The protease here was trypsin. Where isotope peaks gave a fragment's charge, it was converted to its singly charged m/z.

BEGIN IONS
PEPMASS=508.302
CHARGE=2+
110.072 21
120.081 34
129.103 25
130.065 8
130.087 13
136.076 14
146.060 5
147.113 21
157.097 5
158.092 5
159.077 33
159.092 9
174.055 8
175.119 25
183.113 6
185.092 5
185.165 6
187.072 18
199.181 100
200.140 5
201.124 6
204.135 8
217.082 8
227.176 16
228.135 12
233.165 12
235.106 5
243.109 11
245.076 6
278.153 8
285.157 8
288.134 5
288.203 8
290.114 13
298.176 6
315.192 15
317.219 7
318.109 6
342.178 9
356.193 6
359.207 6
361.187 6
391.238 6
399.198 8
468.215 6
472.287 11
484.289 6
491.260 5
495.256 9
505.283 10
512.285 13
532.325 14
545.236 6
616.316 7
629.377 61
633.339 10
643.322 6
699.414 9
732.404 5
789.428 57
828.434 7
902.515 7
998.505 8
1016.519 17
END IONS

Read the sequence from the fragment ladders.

The precursor appears at m/z 508.302 with charge 2+; its neutral mass is 1014.589 Da.

We read the y series from the C-terminus, starting from water plus a proton (19.018):
y1 147.113: +128.095 = K
y2 278.153: +131.040 = M
y3 391.238: +113.085 = L/I
y4 505.283: +114.045 = N
y5 633.339: +128.056 = Q
y6 732.404: +99.065 = V
y7 789.428: +57.024 = G
y8 902.515: +113.087 = L/I
Difference between MH+ and the last y ion: 113.08 = L/I

Peptide matched to the spectrum: LIGVQNLMK, computed mass 1014.590 Da. Telling L from I takes more than these masses.

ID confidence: 0.99
Peaks accounted for: 129.103 y1-18; 130.087 y1-17; 147.113 y1; 199.181 a2; 227.176 b2; 278.153 y2; 285.157 internal GVQ; 342.178 internal VQN; 356.193 internal QNL; 391.238 y3; 399.198 internal GVQN; 505.283 y4; 616.316 y5-17; 633.339 y5; 732.404 y6; 789.428 y7; 902.515 y8